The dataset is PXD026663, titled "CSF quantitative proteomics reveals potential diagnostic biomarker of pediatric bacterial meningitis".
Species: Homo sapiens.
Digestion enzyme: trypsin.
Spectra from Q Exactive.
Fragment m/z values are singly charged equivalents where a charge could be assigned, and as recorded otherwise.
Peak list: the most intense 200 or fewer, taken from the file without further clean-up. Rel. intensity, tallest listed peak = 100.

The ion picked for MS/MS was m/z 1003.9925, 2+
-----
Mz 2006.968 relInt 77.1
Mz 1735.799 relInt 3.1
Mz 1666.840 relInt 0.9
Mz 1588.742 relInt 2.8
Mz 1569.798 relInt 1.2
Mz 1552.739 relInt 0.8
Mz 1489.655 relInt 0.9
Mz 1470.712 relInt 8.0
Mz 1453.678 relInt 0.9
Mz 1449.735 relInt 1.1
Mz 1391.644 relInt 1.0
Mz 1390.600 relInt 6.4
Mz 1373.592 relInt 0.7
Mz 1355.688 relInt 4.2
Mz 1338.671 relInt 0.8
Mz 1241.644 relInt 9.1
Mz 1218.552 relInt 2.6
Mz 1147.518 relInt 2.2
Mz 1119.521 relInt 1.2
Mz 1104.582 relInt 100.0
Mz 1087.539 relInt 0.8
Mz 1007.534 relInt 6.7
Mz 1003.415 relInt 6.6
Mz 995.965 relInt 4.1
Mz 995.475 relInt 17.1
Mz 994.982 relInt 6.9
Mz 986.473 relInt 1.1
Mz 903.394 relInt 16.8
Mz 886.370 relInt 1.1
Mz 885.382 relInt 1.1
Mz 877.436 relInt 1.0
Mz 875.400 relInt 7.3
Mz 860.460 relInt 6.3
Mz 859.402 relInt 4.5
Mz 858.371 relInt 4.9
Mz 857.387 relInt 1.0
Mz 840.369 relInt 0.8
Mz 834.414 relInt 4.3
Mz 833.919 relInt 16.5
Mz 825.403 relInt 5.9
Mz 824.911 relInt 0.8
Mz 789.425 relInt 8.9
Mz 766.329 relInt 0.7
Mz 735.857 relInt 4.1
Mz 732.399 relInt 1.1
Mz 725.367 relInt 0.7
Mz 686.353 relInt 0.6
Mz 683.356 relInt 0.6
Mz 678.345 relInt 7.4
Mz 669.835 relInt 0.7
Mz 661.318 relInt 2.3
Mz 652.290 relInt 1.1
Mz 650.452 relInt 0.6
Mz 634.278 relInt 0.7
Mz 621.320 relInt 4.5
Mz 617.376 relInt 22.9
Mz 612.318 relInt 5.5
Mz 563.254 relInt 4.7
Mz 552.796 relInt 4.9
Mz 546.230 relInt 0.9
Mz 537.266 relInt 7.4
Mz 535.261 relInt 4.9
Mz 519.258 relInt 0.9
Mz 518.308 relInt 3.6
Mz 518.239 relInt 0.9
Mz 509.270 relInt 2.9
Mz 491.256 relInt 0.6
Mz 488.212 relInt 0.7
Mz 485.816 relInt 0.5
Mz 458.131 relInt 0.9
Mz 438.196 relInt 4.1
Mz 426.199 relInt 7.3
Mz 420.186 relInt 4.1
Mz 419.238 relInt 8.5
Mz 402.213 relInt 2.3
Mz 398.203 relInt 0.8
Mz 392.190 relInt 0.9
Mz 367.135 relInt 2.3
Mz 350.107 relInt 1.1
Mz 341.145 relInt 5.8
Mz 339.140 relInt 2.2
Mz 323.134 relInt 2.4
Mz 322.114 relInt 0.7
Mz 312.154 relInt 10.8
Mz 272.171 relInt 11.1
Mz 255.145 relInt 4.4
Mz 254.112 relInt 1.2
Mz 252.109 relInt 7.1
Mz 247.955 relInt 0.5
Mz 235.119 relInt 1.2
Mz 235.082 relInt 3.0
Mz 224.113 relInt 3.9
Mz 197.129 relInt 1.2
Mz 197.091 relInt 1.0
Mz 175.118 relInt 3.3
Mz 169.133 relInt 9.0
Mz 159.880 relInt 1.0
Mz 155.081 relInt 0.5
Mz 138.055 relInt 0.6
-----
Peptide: VN(-nh3)GSPVDNHPFAGDVVFPR
ID confidence: likely, 70%
Fragment annotation: 175.118 y1 | 272.171 y2 | 419.238 y3 | 518.308 y4 | 617.376 y5 | 732.399 y6 | 789.425 y7 | 860.460 y8 | 1007.534 y9 | 1104.582 y10 | 552.796 y10++ | 1241.644 y11 | 621.320 y11++ | 1355.688 y12 | 678.345 y12++ | 1470.712 y13 | 735.857 y13++ | 1666.840 y15 | 833.919 y15++ | 877.436 y16++ | 197.091 b2 | 254.112 b3 | 341.145 b4 | 438.196 b5 | 537.266 b6 | 652.290 b7 | 766.329 b8 | 903.394 b9 | 1147.518 b11 | 1218.552 b12 | 1390.600 b14 | 1489.655 b15 | 1588.742 b16 | 1735.799 b17 | 255.145 y2-NH3 | 402.213 y3-NH3 | 612.318 y11-H2O++ | 669.835 y12-NH3++ | 1453.678 y13-NH3 | 1552.739 y14-NH3 | 824.911 y15-H2O++ | 825.403 y15-NH3++ | 323.134 b4-H2O | 420.186 b5-H2O | 519.258 b6-H2O | 634.278 b7-H2O | 885.382 b9-H2O | 886.370 b9-NH3 | 859.402 b17-H2O++ | 509.270 a6 | 875.400 a9 | 1119.521 a11 | 994.982 precursor-H2O++ | 995.475 precursor-NH3++ | 2006.968 precursor | 169.133 int(PV-CO) | 197.129 int(PV) | 224.113 int(NH-CO) | 235.119 int(HP) | 252.109 int(NH) | 312.154 int(PVD) | 367.135 int(DNH) | 426.199 int(PVDN) | 488.212 int(PFAGD) | 563.254 int(PVDNH) | 834.414 y15++ 13C